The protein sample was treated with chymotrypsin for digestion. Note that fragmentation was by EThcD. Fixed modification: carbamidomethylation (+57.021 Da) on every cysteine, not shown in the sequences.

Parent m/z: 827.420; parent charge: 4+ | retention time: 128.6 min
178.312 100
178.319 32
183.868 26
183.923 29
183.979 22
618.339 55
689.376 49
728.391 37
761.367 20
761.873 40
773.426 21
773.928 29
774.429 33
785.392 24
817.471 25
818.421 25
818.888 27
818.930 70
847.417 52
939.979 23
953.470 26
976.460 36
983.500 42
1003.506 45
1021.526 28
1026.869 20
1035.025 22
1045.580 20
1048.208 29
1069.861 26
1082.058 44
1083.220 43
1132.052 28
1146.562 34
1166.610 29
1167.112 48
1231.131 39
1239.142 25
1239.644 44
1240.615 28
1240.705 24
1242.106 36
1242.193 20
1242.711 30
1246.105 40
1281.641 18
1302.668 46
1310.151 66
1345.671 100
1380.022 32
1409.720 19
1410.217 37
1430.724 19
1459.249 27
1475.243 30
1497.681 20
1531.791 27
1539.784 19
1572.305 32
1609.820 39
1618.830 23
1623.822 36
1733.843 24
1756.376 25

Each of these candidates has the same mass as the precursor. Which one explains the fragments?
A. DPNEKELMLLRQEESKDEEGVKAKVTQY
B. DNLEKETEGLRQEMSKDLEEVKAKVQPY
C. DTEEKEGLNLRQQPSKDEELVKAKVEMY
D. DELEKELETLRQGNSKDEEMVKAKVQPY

DNLEKETEGLRQEMSKDLEEVKAKVQPY, listed as B. b, y, c and z ions matched: 4 for A, 24 for B, 5 for C and 15 for D.

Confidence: 99%
Fragment assignments: 618.339 is z5, 689.376 is z6, 773.928 is y13++, 774.429 is y13++ isotope, 817.471 is z7, 847.417 is c7, 953.470 is c16++, 976.460 is c8, 983.500 is z25+++, 1003.506 is z17++, 1045.580 is z9, 1048.208 is c27+++, 1132.052 is c19++, 1146.562 is c10, 1166.610 is z20++, 1167.112 is z20++ isotope, 1231.131 is z21++, 1239.142 is y21++, 1239.644 is y21++ isotope, 1246.105 is c21++, 1302.668 is c11, 1310.151 is c22++, 1345.671 is c23++, 1409.720 is c24++, 1410.217 is z24++, 1430.724 is c12, 1459.249 is c25++